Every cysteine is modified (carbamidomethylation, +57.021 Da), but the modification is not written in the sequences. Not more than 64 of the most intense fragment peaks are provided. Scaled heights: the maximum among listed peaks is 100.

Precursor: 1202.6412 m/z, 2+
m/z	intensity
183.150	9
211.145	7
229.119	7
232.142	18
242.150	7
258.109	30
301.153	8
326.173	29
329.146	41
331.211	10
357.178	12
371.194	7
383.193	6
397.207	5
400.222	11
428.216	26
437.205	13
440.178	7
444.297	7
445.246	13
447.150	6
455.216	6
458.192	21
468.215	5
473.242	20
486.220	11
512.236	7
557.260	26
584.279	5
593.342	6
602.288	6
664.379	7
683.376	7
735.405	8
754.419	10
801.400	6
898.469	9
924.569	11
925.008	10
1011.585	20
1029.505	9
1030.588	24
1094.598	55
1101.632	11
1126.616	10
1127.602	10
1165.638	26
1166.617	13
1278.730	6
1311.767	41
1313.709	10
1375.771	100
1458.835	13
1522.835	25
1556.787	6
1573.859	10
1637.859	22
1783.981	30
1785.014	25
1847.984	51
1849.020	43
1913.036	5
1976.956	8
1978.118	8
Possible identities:
1. ADAAVEPIDFPIAPVYAASM[+15.9949]VLK (99%)
PTMs: oxidation on M20
Formula: C111H174N24O33S
Calculated monoisotopic mass: 2403.2396 Da
Intensity explained: 63%
Peptide ends: one end was not made by the enzyme
Fragment ions: y5 at 593.342; y6 at 664.379; y7 at 735.405; y8 at 898.469; y10 at 1094.598; y11 at 1165.638; y12 at 1278.730; y13 at 1375.771; y14 at 1522.835; y15 at 1637.859; y17 at 1847.984; b3 at 258.109; b4 at 329.146; b5 at 428.216; b6 at 557.260; b10 at 1029.505; y11-CH4SO at 1101.632; y13-CH4SO at 1311.767; y14-CH4SO at 1458.835; y15-CH4SO at 1573.859; a4 at 301.153; a5 at 400.222; internal PI-CO at 183.150; internal PI at 211.145; internal VE at 229.119; internal AAV at 242.150; internal VEP at 326.173; internal DAAV at 357.178; internal AAVE at 371.194; internal AVEP at 397.207; internal EPID at 455.216; internal PIDF at 473.242; internal PIDFPI at 683.376

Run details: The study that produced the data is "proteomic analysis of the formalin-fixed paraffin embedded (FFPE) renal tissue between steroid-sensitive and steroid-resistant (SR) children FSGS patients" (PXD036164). The sample analysed here came from Homo sapiens. Conditions of this sample: material: kidney biopsy, formalin-fixed paraffin-embedded; clinical group: focal segmental glomerulosclerosis (children). Protein cleavage by trypsin. Acquisition: HCD on Q Exactive HF.